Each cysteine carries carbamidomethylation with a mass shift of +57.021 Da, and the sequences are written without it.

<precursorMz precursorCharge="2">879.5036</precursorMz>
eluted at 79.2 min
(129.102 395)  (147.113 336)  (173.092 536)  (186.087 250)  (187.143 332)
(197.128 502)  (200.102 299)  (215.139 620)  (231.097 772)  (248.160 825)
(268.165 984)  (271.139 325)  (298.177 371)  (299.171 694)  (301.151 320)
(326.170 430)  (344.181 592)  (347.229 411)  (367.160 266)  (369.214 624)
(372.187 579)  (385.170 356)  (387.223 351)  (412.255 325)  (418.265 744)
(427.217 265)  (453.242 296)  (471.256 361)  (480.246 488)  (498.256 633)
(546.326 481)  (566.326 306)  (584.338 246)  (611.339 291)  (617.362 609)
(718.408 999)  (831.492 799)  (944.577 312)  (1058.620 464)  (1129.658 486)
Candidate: ATITELANLITAQAVTK
Est. probability: 99%
PTMs: none | Chemical formula: C77H136N20O26 | Backbone bonds with an ion: 13 of 16 | Source protein: Chemotaxis protein CheX (cheX, F7IW81) | Measured neutral mass: 1756.993 Da | Order not shown by the fragments: A1-T2, I3-T4, E5-L6
Fragment ions: 147.113 (y1); 248.160 (y2); 347.229 (y3); 418.265 (y4); 546.326 (y5); 617.362 (y6); 718.408 (y7); 831.492 (y8); 944.577 (y9); 1058.620 (y10); 1129.658 (y11); 173.092 (b2); 387.223 (b4); 129.102 (y1-H2O); 268.165 (b3-H2O); 369.214 (b4-H2O); 498.256 (b5-H2O); 611.339 (b6-H2O); 186.087 (int. AN); 187.143 (int. TI-CO); 197.128 (int. TI-H2O); 200.102 (int. AQ); 215.139 (int. TI); 231.097 (int. TE); 271.139 (int. AQA); 299.171 (int. LAN); 301.151 (int. TAQ); 326.170 (int. ITE-H2O); 344.181 (int. ITE); 372.187 (int. TAQA); 412.255 (int. LANL)

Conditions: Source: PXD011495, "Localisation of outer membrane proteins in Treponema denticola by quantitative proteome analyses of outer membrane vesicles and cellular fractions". Organism: Treponema denticola ATCC 35405. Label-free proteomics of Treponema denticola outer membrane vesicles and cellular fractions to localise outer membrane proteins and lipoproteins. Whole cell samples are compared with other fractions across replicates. Conditions of this sample: strain: ATCC 35405. Protein digestion was performed with trypsin. Measured on Q Exactive.